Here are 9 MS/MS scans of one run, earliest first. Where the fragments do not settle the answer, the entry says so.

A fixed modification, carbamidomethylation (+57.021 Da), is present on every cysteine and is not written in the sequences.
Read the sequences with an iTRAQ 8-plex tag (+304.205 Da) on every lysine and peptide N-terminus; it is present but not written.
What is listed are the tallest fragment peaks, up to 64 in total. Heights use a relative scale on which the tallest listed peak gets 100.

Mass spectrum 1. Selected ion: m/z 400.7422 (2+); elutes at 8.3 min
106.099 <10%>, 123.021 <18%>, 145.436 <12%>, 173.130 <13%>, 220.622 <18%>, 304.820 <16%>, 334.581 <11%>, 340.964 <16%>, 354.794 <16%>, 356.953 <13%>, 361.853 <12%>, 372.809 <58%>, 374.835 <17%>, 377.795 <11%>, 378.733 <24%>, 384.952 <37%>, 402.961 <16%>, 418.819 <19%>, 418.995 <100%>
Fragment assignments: nothing assigned
Best hit: no reliable match
Observed mass: 799.470 Da

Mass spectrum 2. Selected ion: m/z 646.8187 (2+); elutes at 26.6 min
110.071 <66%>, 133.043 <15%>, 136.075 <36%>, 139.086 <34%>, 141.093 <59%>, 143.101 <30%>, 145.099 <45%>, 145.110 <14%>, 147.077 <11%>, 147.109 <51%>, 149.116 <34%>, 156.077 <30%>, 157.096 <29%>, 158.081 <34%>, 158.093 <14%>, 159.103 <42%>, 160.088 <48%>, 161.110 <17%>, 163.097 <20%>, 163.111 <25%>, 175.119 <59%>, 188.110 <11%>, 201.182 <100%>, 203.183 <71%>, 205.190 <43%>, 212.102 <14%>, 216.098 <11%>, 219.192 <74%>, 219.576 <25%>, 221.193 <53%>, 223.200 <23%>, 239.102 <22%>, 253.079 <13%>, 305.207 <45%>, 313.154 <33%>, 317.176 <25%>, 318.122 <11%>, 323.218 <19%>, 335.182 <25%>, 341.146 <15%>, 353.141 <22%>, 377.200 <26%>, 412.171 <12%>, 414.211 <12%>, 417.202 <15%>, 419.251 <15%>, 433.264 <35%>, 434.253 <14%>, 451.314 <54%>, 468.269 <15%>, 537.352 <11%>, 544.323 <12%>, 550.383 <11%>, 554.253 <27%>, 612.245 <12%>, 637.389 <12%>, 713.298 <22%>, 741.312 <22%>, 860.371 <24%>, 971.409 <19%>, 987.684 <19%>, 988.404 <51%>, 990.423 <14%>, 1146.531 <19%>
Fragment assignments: y_1 (175.119) | y_5 (612.245) | y_6 (713.298) | y_7 (860.371) | b_1 (433.264) | y_1-NH3 (158.093) | y_2-NH3 (318.122) | Imm-C(cam) (133.043) | Imm-Y (136.075)
Best hit: QFTYGGCR 0.75
Observed mass: 1291.623 Da

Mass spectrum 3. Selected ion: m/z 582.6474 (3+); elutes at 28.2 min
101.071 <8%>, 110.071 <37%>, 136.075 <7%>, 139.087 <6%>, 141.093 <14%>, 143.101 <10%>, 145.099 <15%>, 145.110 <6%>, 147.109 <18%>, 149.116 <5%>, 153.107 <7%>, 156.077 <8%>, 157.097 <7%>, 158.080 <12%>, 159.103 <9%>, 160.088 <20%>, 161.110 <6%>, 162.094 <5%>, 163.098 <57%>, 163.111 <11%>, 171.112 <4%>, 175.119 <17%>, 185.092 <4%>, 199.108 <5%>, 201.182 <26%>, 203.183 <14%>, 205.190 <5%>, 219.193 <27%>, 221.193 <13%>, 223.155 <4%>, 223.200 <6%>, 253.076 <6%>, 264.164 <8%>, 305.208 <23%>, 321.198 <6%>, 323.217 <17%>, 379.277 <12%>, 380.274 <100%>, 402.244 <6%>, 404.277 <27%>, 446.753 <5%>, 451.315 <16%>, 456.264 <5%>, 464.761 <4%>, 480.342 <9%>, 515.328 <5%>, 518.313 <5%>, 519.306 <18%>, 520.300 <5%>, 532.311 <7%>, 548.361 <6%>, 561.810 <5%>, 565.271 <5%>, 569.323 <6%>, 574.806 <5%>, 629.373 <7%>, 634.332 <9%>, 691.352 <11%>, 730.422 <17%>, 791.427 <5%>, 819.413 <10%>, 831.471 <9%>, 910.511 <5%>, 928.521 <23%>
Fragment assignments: y_1 (175.119) | y_3 (402.244) | y_4 (515.328) | y_5 (629.373) | y_6 (730.422) | y_7 (831.471) | y_8 (928.521) | y_8++ (464.761) | b_1 (404.277) | b_2 (519.306) | y_8-H2O (910.511) | Imm-Q (101.071)
Best hit: VDNGQPTTNIQVR 0.90
Mods: only the fixed ones; Molecular formula: C66[13C]7H124N23[15N]O25; Observed mass: 1744.920 Da

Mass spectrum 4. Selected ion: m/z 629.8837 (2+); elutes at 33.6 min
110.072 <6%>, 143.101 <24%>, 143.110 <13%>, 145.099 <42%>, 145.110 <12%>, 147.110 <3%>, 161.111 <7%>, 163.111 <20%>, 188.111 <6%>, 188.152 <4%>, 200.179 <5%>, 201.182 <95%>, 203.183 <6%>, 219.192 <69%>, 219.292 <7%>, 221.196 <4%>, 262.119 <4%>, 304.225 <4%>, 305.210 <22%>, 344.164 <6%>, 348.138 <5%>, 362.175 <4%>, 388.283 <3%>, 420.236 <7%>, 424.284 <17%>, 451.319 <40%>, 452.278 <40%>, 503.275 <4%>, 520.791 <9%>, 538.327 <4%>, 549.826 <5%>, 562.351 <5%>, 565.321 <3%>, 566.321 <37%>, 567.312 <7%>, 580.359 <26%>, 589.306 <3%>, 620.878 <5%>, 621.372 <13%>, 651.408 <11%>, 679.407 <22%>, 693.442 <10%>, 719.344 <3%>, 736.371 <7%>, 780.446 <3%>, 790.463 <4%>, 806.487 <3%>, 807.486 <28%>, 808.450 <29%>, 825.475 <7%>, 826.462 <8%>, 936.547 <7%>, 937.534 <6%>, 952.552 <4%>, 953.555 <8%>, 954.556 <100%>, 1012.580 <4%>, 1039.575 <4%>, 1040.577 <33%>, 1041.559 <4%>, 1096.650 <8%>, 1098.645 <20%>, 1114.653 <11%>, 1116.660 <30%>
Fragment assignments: nothing assigned
Best hit: no reliable match
Observed mass: 1257.753 Da

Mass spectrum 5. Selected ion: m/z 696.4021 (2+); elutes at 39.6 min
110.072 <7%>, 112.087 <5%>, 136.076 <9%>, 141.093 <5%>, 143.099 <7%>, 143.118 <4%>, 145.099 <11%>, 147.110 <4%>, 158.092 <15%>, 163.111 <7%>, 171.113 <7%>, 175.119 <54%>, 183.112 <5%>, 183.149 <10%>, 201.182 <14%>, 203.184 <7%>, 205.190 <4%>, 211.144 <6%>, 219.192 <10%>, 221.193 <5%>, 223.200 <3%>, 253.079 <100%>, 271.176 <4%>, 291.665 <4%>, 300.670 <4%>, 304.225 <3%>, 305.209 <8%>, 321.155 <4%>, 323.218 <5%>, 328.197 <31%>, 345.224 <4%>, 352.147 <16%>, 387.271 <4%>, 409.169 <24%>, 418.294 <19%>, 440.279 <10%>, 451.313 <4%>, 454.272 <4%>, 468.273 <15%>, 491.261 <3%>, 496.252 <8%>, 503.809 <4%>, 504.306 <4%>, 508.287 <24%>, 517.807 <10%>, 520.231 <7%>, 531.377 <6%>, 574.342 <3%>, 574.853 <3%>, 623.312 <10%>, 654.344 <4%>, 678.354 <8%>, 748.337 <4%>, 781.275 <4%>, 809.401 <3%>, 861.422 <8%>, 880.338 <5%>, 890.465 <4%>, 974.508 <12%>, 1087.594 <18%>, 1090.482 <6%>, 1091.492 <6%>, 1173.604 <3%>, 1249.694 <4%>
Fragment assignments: y_1 (175.119) | y_4 (520.231) | y_6 (748.337) | y_7 (861.422) | y_8 (974.508) | b_1 (418.294) | b_2 (531.377) | y_1-NH3 (158.092) | Imm-R-NH3 (112.087)
Best hit: LIIVEGCQR 0.70
Observed mass: 1390.790 Da

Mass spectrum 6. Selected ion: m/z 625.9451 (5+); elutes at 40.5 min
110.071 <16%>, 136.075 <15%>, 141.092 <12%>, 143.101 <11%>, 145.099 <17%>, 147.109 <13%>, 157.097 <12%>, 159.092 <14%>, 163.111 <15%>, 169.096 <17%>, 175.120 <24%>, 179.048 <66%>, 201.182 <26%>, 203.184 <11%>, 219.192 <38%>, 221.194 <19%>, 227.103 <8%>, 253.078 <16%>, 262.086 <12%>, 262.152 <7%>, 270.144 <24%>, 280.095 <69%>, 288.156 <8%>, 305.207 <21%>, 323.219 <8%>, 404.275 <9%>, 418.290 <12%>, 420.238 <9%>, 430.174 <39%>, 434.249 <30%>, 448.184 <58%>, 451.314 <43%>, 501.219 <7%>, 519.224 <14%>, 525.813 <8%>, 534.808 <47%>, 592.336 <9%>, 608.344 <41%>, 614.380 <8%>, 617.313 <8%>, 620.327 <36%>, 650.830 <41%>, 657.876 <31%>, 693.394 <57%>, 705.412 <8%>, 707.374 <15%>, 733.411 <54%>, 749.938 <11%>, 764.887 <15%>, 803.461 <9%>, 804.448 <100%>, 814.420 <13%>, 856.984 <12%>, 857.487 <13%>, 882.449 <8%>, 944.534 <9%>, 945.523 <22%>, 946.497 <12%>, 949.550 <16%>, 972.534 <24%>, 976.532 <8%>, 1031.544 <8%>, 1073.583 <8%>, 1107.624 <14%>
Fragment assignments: y_1 (451.314) | y_2 (614.380) | y_8++ (650.830) | y_9++ (707.374) | y_10++ (764.887) | y_11++ (814.420) | b_4++ (534.808) | b_5++ (608.344) | b_6++ (657.876) | b_7++ (693.394) | b_8++ (749.938) | b_10++ (856.984) | Imm-H (110.071) | Imm-Y (136.075) | b_10++ isotope (857.487)
Best hit: SEKDFVAIVDLPEGHHEYK 0.99
Mods: only the fixed ones; Molecular formula: C121[13C]21H221N34[15N]3O41; Observed mass: 3124.689 Da

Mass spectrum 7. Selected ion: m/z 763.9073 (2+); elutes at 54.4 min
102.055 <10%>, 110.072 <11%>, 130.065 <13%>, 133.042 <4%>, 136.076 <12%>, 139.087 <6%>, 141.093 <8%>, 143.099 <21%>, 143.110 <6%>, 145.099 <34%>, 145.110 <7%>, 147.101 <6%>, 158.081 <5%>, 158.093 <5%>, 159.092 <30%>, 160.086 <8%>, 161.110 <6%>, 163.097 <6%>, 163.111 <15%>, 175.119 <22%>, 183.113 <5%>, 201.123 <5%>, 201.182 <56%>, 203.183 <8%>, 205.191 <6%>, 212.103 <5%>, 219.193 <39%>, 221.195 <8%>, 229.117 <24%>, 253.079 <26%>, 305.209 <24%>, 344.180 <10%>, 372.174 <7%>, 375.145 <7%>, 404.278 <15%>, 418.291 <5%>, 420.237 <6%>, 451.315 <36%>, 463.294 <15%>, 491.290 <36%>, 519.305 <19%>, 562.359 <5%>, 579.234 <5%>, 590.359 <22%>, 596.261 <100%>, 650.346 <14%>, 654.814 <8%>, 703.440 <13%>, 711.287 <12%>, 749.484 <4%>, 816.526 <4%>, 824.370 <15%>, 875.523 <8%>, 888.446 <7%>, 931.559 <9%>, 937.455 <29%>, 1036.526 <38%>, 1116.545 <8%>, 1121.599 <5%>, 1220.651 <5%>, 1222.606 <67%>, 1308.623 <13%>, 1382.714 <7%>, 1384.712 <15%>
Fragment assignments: y_1 (175.119) | y_5 (596.261) | y_6 (711.287) | y_7 (824.370) | y_8 (937.455) | y_9 (1036.526) | b_1 (491.290) | b_2 (590.359) | b_3 (703.440) | b_4 (816.526) | b_5 (931.559) | y_1-NH3 (158.093) | y_3-NH3 (375.145) | y_5-NH3 (579.234) | a_1 (463.294) | a_2 (562.359) | Imm-C(cam) (133.042) | Imm-W (159.092)
Best hit: WVLIDGFGCR 0.90
Mods: only the fixed ones; Molecular formula: C63[13C]7H107N18[15N]O17S; Protein's organism: Penaeus vannamei; Observed mass: 1525.800 Da

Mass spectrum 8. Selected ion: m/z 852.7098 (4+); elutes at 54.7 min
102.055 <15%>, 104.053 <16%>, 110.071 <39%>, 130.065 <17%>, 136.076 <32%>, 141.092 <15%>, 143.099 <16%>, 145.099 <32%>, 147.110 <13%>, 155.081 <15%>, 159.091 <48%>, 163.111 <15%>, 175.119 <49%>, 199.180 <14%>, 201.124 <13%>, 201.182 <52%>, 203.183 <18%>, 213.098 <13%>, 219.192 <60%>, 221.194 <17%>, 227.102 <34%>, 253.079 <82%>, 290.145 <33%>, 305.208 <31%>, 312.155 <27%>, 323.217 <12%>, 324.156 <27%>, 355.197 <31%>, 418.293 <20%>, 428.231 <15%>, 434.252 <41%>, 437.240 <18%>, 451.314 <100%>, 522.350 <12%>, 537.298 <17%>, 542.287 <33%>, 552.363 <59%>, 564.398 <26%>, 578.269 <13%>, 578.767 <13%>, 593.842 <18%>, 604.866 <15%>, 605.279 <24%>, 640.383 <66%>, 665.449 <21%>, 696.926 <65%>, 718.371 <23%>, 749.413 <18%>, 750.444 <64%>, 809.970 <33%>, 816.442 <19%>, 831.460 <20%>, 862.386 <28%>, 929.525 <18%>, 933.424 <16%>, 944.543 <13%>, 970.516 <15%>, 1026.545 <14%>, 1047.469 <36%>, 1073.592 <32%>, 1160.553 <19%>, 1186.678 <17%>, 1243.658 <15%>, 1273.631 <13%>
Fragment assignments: y_1 (451.314) | y_2 (552.363) | y_3 (665.449) | b_1 (434.252) | b_5 (816.442) | b_6 (929.525) | b_17++ (1026.545) | Imm-E (102.055) | Imm-H (110.071)
Best hit: EPLGDLLAATTEHTQGLTDQAEFLTK 0.90
Mods: only the fixed ones; Molecular formula: C136[13C]14H243N37[15N]2O50; Protein's organism: Penaeus vannamei; Observed mass: 3406.810 Da

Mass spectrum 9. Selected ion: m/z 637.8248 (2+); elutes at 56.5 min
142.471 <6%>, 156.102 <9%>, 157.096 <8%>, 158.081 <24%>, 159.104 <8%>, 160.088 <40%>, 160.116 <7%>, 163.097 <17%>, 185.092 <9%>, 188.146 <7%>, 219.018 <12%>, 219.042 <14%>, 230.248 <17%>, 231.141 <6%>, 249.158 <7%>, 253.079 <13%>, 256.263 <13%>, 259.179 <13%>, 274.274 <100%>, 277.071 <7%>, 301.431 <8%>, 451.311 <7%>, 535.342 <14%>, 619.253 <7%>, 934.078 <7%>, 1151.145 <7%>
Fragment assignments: nothing assigned
Best hit: not identified
Observed mass: 1273.635 Da

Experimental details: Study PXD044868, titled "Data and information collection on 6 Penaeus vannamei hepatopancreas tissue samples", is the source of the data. Source species: Penaeus vannamei. Shrimp (Penaeus vannamei) were injected with dsRNA against interferon regulatory factor (PvIRF) or control EGFP dsRNA, then infected with white spot syndrome virus 12 h later. Hepatopancreas was collected 12 h after infection, pooled into three subgroups per group, and profiled by iTRAQ quantitative proteomics. The enzyme used for digestion was trypsin. The instrument was Q Exactive HF.